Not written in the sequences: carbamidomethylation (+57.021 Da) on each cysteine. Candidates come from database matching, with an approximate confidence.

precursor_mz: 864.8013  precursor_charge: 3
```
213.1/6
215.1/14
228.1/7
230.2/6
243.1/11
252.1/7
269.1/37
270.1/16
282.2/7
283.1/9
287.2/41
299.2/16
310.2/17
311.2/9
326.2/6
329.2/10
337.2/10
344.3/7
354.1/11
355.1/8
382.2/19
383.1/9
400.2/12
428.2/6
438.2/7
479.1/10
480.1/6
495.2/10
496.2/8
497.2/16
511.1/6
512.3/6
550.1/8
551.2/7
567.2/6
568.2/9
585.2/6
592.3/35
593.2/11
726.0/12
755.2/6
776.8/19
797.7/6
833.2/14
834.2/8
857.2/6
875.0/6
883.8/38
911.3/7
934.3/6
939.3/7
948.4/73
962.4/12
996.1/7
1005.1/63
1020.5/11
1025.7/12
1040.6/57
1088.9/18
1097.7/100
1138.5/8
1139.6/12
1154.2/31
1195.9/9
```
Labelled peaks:
ion	m/z
b3-H2O	269.1
b3	287.2
y2	310.2
b4-H2O	382.2
b4	400.2
y3	438.2
y4	495.2
b5-NH3	497.2
b6	585.2
y5	592.3
y5 M+1	593.2
y12^2	726.0
y13^2	776.8
y14^2	833.2
y15^2	883.8
y16^2	948.4
y8	1025.7
y18^2 or b19-H2O^2	1040.6
y9	1138.5
Putative IDs:
  GQTLNALETLTQLALNRYPGQYK, secure, 99%
Modified residues: none | Formula: C115H186N32O36 | Monoisotopic mass: 2591.3708 Da | Bonds covered: 14 of 22 | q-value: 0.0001 | Protein: RNA-binding protein KhpB (khpB, Q01620) | Taxon: Bacillus subtilis | Order taken from the database: G1-T3, N5-A6, Q12-A14, N16-Y18, Y22-K23

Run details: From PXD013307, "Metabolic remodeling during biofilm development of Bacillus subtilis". Organism of origin: Bacillus subtilis subsp. subtilis NCIB 3610 = ATCC 6051 = DSM 10. Experimental condition: strain: NCIB 3610; material: pellicle biofilm cells; time: 32 h. Proteins were cut into peptides with trypsin. Fragmentation was done with HCD. MS2 resolution: low (0.5 m/z tolerance).